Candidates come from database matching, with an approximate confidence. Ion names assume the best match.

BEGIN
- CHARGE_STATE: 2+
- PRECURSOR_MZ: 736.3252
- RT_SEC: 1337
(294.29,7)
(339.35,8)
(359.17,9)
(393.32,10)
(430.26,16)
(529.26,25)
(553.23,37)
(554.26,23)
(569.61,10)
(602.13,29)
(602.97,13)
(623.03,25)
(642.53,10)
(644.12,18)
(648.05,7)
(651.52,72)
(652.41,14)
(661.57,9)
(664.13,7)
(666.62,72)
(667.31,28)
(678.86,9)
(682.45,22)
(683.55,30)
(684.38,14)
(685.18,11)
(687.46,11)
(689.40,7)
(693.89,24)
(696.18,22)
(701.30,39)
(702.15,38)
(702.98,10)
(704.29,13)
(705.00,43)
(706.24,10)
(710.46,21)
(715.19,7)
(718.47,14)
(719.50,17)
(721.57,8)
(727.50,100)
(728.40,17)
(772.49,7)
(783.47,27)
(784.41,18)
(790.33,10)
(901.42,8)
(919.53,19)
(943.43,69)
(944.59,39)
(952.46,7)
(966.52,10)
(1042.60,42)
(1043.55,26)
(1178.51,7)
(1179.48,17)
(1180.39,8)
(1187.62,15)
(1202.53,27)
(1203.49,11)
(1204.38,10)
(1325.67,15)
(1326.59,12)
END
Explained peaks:
294.29  y2+
393.32  y3+
553.23  y4+
682.45  y5+
783.47  y6+
943.43  y7+
1042.60  y8+
1202.53  y9+
602.13  y9++
651.52  y10++
430.26  b4+
529.26  b5+
689.40  b6+
790.33  b7+
919.53  b8+
1178.51  b10+
1325.67  b11+
772.49  b7-H2O+
901.42  b8-H2O+
727.50  precursor-H2O++
784.41  y6+ isotope
944.59  y7+ isotope
1043.55  y8+ isotope
1203.49  y9+ isotope
1326.59  b11+ isotope
Sequences that fit: {"VAVC(cam)VC(cam)TEC(cam)VM(ox)K": "secure, 99%"}
PTMs: carbamidomethylation on C4, carbamidomethylation on C6, carbamidomethylation on C9 and oxidation on M11 | Formula: C58H102N16O20S4 | Monoisotopic mass: 1470.6339 Da | Precursor mass error: +1.3 ppm | Explained intensity: 49% | Organism: Eubacterium limosum | Measured neutral mass: 1470.636 Da | Order not fixed by the main ion series: V1-A2

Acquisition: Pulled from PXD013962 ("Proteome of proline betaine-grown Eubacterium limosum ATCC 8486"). Sampled organism(s): Eubacterium limosum. Experimental condition: strain: ATCC 8486; material: cells; medium: defined medium with 50 mM proline betaine; treatment: growth substrate proline betaine. Digestion: trypsin. The instrument was Orbitrap Fusion. MS2 resolution: low (0.5 m/z tolerance).